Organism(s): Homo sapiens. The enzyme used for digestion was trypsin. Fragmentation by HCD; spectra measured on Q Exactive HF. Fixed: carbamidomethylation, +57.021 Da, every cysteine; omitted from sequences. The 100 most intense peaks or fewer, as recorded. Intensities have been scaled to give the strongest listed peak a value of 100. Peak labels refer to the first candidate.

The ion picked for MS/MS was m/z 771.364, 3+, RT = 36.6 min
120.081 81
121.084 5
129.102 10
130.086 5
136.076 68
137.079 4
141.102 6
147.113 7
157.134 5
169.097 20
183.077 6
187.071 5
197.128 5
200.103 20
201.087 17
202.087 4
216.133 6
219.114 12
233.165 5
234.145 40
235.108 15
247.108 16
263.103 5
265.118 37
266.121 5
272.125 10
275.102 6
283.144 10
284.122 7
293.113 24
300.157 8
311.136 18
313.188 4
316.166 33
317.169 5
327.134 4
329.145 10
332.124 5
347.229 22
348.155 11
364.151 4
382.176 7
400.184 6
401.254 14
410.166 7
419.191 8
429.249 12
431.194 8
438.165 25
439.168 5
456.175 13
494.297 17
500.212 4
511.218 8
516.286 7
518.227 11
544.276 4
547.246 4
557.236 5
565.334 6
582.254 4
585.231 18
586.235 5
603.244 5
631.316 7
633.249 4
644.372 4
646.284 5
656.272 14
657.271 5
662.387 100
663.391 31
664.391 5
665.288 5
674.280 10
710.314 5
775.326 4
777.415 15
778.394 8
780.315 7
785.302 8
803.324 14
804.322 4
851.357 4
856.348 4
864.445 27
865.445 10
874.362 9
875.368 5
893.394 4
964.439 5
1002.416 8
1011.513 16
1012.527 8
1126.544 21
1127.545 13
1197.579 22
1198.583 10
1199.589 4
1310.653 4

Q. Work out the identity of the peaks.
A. 147.113 y1 +K | 234.145 y2 +S | 347.229 y3 +I | 494.297 y4 +F | 565.334 y5 +A | 662.387 y6 +P | 777.415 y7 +D | 864.445 y8 +S | 1011.513 y9 +F | 1126.544 y10 +D | 1197.579 y11 +A | 1310.653 y12 +I | 293.113 b2 +EY | 456.175 b3 +Y | 603.244 b4 +F | 674.280 b5 +A | 803.324 b6 +E | 874.362 b7 +A | 1002.416 b8 +Q | 129.102 y1-H2O | 130.086 y1-NH3 | 216.133 y2-H2O | 644.372 y6-H2O | 275.102 b2-H2O | 438.165 b3-H2O | 585.231 b4-H2O | 656.272 b5-H2O | 856.348 b7-H2O | 265.118 a2 | 646.284 a5 | 775.326 a6 | 141.102 int. PA-CO | 169.097 int. PA | 183.077 int. AE-H2O | 187.071 int. AD | 200.103 int. AQ | 201.087 int. AE | 219.114 int. FA | 235.108 int. FS | 263.103 int. DF | 272.125 int. AEA | 283.144 int. YF-CO | 284.122 int. DPA | 300.157 int. IAD | 311.136 int. YF | 313.188 int. AQI | 316.166 int. PAF | 327.134 int. YY | 329.145 int. EAQ | 348.155 int. FAE | 382.176 int. YFA | 400.184 int. AEAQ | 419.191 int. FAEA | 429.249 int. PAFI | 431.194 int. DPAF | 511.218 int. YFAE | 120.081 imm(F) | 136.076 imm(Y) | 121.084 imm(F) iso1 | 137.079 imm(Y) iso1 | 266.121 a2 iso1 | 317.169 int. PAF iso1 | 439.168 b3-H2O iso1 | 586.235 b4-H2O iso1 | 657.271 b5-H2O iso1 | 663.391 y6 iso1 | 664.391 y6 iso2 | 804.322 b6 iso1 | 865.445 y8 iso1 | 875.368 b7 iso1 | 1127.545 y10 iso1 | 1198.583 y11 iso1 | 1199.589 y11 iso2

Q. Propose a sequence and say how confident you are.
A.
1. EYYFAEAQIADFSDPAFISK: 99%

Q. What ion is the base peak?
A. Assignment for m/z 662.387: y6, i.e. the last 6 residues (PAFISK), charge 1+.

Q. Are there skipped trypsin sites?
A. No missed cleavages.